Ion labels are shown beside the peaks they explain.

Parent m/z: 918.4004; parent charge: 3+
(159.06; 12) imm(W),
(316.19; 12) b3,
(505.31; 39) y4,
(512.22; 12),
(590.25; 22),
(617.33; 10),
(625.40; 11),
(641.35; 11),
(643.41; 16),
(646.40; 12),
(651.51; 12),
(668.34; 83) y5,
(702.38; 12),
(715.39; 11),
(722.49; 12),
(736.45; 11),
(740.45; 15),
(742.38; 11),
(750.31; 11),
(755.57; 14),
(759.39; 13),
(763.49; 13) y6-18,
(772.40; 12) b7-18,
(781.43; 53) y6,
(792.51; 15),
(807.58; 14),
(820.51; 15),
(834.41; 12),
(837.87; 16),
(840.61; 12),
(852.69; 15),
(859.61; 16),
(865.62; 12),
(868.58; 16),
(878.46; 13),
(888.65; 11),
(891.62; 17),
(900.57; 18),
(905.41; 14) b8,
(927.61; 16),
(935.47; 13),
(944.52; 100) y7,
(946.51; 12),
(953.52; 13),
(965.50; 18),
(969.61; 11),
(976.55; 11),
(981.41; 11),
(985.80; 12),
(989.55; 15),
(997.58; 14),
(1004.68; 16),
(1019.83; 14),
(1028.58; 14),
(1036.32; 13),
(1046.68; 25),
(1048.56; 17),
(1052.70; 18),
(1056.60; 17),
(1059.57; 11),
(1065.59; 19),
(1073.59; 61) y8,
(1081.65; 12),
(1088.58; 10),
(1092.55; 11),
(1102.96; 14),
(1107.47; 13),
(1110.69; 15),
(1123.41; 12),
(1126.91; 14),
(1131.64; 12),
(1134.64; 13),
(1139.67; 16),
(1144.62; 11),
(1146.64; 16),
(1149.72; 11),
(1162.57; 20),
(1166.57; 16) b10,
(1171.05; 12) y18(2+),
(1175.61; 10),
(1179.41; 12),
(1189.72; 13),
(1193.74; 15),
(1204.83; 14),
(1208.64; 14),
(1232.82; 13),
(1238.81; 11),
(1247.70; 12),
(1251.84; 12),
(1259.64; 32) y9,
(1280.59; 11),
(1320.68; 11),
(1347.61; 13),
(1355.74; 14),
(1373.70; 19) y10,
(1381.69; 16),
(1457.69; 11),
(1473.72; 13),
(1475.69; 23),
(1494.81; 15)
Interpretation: SDLPDDFDC(cam)TLTNWEYIYGLC(cam)R (99%)
Chemical formula: C121H173N29O41S2
Calculated mass: 2752.1785 Da
Precursor error: +0.3 ppm
Bond coverage: 11 of 21
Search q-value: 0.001
Neutral mass: 2752.179 Da
Residues the ladder does not order: S1-L3, D5-D8, C9-T10, L11-T12, G19-R22

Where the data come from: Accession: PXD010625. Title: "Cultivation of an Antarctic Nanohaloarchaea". Sample conditions: run type: fraction series; organism: Candidatus Nanohaloarchaeum antarcticus with Halorubrum lacusprofundi (enrichment co-culture); material: cells (whole cell protein extract); extract: SDS-PAGE gel slice, in-gel trypsin digest; fraction: gel slice below 52 kDa. enzyme=trypsin. Run on Orbitrap Fusion Lumos. The fragment scans are low resolution (about ±0.5 m/z).